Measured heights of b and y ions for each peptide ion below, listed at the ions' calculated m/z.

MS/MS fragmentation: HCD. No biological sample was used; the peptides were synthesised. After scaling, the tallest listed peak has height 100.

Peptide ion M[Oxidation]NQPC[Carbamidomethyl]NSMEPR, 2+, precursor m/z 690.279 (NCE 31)
{262.086, 23} (b2); {272.172, 27} (y2); {390.144, 24} (b3); {401.214, 3} (y3); {495.710, 8} (y8²⁺); {532.255, 2} (y4); {619.287, 3} (y5); {733.330, 6} (y6);
{893.360, 8} (y7); {990.413, 100} (y8); {1118.472, 8} (y9)

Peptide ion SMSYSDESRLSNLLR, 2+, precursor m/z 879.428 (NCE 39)
{175.119, 100} (y1); {219.080, 61} (b2); {288.203, 9} (y2); {306.112, 34} (b3); {401.287, 7} (y3); {436.277, 3} (y7²⁺); {479.793, 36} (y8²⁺); {515.330, 7} (y4);
{544.315, 65} (y9²⁺); {601.828, 8} (y10²⁺); {602.362, 26} (y5); {645.344, 6} (y11²⁺); {715.446, 27} (y6); {726.876, 6} (y12²⁺); {770.392, 6} (y13²⁺); {1043.410, 6} (b9);
{1357.569, 11} (b12); {1470.653, 6} (b13); {1583.737, 3} (b14)

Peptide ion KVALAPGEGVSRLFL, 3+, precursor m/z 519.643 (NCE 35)
{132.102, 20} (y1); {228.171, 2} (b2); {279.170, 10} (y2); {290.694, 2} (b6²⁺); {299.208, 6} (b3); {319.205, 2} (b7²⁺); {367.732, 2} (y6²⁺); {383.727, 2} (b8²⁺);
{412.237, 2} (b9²⁺); {412.292, 11} (b4); {483.329, 71} (b5); {537.801, 13} (y10²⁺); {548.355, 7} (y4); {573.319, 2} (y11²⁺); {583.338, 12} (b12²⁺); {635.388, 100} (y5);
{637.403, 23} (b7); {639.880, 10} (b13²⁺); {713.414, 3} (b14²⁺); {734.456, 16} (y6); {766.446, 6} (b8); {791.477, 66} (y7); {823.467, 25} (b9); {920.520, 9} (y8);
{977.541, 21} (y9); {1074.594, 3} (y10)

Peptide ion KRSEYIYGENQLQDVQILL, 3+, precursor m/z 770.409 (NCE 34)
{132.102, 29} (y1); {245.186, 67} (y2); {285.203, 4} (b2); {358.270, 3} (y3); {389.216, 5} (b6²⁺); {470.748, 3} (b7²⁺); {501.278, 6} (b4); {563.780, 5} (b9²⁺);
{620.801, 9} (b10²⁺); {664.341, 12} (b5); {684.831, 49} (b11²⁺); {741.373, 38} (b12²⁺); {777.425, 22} (b6); {805.402, 19} (b13²⁺); {862.916, 100} (b14²⁺); {912.450, 48} (b15²⁺);
{940.489, 18} (b7); {976.479, 52} (b16²⁺); {997.510, 5} (b8); {1033.021, 14} (b17²⁺); {1126.553, 9} (b9); {1368.654, 4} (b11)

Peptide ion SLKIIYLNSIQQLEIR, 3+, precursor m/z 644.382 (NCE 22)
{175.119, 9} (y1); {201.123, 5} (b2); {288.203, 11} (y2); {329.218, 2} (b3); {329.698, 3} (y5²⁺); {393.727, 17} (y6²⁺); {416.271, 3} (b7²⁺); {417.246, 16} (y3);
{442.302, 5} (b4); {450.269, 8} (y7²⁺); {473.292, 10} (b8²⁺); {493.785, 7} (y8²⁺); {516.808, 24} (b9²⁺); {530.330, 21} (y4); {555.386, 16} (b5); {573.350, 3} (b10²⁺);
{607.349, 5} (y10²⁺); {637.379, 4} (b11²⁺); {658.388, 33} (y5); {688.880, 6} (y11²⁺); {701.409, 11} (b12²⁺); {718.450, 16} (b6); {757.951, 6} (b13²⁺); {786.447, 100} (y6);
{822.472, 5} (b14²⁺); {831.534, 17} (b7); {866.012, 3} (y14²⁺); {879.014, 1} (b15²⁺); {899.531, 11} (y7); {945.577, 8} (b8); {986.563, 10} (y8); {1032.609, 20} (b9);
{1100.606, 8} (y9); {1145.693, 7} (b10); {1273.751, 2} (b11)